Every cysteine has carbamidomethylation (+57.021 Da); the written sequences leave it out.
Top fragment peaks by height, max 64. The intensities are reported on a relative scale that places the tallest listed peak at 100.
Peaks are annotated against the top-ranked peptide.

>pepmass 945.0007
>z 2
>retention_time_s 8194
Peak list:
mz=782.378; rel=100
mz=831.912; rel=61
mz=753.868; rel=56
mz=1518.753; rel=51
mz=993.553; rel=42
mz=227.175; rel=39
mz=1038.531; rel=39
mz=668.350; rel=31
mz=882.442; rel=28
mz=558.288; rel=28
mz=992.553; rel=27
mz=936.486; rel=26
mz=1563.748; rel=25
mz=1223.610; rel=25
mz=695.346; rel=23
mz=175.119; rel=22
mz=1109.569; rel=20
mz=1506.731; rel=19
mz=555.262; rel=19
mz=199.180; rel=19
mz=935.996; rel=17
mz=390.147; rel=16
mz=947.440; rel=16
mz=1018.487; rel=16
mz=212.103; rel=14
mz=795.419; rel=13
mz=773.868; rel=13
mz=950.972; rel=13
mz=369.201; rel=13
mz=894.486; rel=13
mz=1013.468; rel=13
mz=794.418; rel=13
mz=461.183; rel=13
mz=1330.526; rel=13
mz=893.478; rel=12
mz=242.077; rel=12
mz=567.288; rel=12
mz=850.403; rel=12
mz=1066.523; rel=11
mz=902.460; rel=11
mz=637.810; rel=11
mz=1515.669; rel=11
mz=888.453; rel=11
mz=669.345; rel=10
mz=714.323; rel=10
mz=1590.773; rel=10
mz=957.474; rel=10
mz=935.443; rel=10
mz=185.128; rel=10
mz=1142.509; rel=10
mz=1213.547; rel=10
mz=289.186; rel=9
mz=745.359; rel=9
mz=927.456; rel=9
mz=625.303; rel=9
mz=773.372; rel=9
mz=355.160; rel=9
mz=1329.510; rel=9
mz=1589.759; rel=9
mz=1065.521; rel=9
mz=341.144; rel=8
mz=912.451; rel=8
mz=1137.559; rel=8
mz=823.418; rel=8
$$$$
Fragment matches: y1 175.119, y3 369.201, y5 555.262, y6 668.350, y8 882.442, y10 1038.531, y11 1109.569, y12 1223.610, y15 1506.731, y15^2+ 753.868, y16 1563.748, y16^2+ 782.378, y17^2+ 831.912, y18^2+ 888.453, b2 227.175, y15-NH3^2+ 745.359, y16-H2O^2+ 773.372, y16-NH3^2+ 773.868, a2 199.180, prec-H2O^2+ 935.996, prec-NH3^2+ 936.486, internal-GPG 212.103, internal-GPGE 341.144
First choice: ILVGPGENAGVVDLGEGHR (0.99)
Modified residues: none
Formula: C81H133N25O27
Calculated mass: 1887.9803 Da
Precursor error: +3.5 ppm
Order taken from the database: P5-E7, G10-V11, V12-D13, G15-E16, G17-H18

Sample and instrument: Experimental condition: organism: Synechococcus; treatment: uninfected. Digested with trypsin. Instrument = Q Exactive; fragmentation = HCD.